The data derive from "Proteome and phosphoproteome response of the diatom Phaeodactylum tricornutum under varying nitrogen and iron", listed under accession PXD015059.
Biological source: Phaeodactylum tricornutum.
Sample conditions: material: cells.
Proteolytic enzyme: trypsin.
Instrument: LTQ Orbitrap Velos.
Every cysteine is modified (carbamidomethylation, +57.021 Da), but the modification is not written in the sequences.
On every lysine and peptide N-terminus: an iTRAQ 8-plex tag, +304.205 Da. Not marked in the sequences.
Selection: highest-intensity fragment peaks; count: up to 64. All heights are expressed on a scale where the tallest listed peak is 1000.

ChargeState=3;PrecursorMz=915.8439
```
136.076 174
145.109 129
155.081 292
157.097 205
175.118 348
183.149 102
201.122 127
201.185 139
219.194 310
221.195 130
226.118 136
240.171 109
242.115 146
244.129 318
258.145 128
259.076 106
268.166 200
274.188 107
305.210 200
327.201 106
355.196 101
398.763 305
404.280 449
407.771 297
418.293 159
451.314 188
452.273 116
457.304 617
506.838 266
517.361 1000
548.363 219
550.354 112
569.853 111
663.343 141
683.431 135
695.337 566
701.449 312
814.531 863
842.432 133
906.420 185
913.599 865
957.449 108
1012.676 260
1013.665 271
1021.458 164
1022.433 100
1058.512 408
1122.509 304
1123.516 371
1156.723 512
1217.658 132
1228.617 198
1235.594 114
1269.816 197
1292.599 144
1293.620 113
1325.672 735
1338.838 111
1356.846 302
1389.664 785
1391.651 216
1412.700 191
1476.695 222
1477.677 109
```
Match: VLPSIVVSGLSPGITDENIM[Oxidation]EVR (confidence 0.99)
Mods: oxidation on M20; Molecular formula: C113[13C]7H205N30[15N]O39S; Intensity explained: 70%; Bond coverage: 17 of 22; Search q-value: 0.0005; Organism: Phaeodactylum tricornutum; Observed mass: 2744.510 Da; Order not shown by the fragments: P3-S4, S8-G9, E17-N18, I19-E21
Marked peaks: 175.118 y(1), 274.188 y(2), 663.343 y(5), 906.420 y(7), 1021.458 y(8), 1122.509 y(9), 1235.594 y(10), 1292.599 y(11), 1389.664 y(12), 695.337 y(12)^2, 1476.695 y(13), 404.280 b(1), 517.361 b(2), 701.449 b(4), 814.531 b(5), 913.599 b(6), 1012.676 b(7), 1156.723 b(9), 1269.816 b(10), 1356.846 b(11), 842.432 y(7)-64, 1058.512 y(9)-64, 1228.617 y(11)-64, 1325.672 y(12)-64, 1412.700 y(13)-64, 683.431 b(4)-18, 1338.838 b(11)-18, 155.081 internal PG, 201.122 internal SI, 226.118 internal VSG-18, 242.115 internal SPG, 244.129 internal VSG, 258.145 internal SGL, 268.166 internal PGI, 355.196 internal GLSP, 305.210 tag ion, 1123.516 y(9)+i